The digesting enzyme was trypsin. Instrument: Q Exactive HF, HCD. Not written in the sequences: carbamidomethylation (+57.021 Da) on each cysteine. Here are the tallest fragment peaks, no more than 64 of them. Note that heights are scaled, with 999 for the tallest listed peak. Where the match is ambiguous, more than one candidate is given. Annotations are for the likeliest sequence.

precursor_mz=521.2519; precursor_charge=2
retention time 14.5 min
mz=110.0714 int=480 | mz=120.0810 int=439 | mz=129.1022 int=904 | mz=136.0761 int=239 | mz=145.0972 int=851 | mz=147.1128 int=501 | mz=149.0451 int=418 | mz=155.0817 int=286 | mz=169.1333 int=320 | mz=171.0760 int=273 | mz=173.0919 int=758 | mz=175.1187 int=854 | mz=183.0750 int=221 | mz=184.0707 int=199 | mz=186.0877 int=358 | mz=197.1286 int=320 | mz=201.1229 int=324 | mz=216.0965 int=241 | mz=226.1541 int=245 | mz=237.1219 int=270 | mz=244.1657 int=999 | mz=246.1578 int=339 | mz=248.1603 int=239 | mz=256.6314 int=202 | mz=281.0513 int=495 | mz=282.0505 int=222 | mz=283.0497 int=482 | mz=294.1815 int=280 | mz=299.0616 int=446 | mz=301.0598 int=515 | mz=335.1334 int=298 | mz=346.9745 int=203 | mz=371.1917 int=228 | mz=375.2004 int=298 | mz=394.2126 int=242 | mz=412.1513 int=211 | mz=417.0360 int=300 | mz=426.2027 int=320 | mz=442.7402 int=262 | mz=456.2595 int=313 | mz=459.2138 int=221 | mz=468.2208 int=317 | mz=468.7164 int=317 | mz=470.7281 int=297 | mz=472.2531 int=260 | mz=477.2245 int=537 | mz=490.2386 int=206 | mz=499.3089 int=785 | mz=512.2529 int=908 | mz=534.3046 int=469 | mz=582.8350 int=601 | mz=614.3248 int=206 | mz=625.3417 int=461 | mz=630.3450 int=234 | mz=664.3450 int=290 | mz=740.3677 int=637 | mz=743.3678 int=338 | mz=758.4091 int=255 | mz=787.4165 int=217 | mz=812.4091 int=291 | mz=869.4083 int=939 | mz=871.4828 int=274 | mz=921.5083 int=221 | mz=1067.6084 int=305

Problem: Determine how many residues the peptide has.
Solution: Its length is 9 residues.

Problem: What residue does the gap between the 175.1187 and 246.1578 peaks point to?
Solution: Difference 71.0391, in line with alanine (A) (residue mass 71.0371).

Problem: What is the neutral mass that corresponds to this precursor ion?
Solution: Subtract 1.00728 from the m/z and multiply the result by 2: 1040.489 Da.

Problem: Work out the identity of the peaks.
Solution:
869.4083  y7
512.2529  y4
175.1187  y1
145.0972  a2
173.0919  b2
740.3677  y6
110.0714  imm H
625.3417  y5
246.1578  y2
426.2027  y7-H2O(2+)
375.2004  y3
470.7281  y8(2+)
155.0817  b2-H2O
256.6314  y4(2+)

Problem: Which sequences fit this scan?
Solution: TAEDLHEAR [99%]

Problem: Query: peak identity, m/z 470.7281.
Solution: m/z 470.7281 = y8(2+); the last 8 residues (AEDLHEAR), charge 2+.

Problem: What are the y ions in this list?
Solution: y1, y2, y3, y4, y5, y6, y7 and y8.